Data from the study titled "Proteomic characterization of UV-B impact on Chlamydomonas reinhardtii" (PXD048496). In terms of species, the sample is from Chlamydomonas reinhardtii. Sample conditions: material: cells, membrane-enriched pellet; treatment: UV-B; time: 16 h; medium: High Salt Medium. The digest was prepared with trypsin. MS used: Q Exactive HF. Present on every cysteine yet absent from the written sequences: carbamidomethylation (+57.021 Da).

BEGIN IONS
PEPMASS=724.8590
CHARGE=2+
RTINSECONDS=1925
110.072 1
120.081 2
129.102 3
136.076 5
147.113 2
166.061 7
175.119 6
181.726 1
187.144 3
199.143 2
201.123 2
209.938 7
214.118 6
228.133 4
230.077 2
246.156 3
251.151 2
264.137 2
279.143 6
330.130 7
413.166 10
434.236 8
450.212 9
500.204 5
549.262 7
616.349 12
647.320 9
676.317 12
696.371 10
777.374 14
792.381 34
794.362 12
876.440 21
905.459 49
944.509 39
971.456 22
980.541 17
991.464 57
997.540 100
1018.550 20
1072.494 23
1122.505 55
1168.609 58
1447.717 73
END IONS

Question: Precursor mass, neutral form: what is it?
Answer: The neutral mass is 1447.703 Da, from (m/z − 1.00728) × 2.

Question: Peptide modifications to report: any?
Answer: No modifications to list.

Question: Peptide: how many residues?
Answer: Peptide length = 14 residues.

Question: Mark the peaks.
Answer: y1 = 175.119 | b3 = 214.118 | y2 = 246.156 | int(AEE) = 330.130 | y6 = 676.317 | y7 = 777.374 | y8 = 876.440 | y9 = 991.464 | y10 = 1122.505

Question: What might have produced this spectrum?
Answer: GGVIMDVTTAEEAR
How sure: high

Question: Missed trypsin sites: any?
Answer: Count: 0.

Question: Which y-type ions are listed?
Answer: y1, y2, y6, y7, y8, y9 and y10.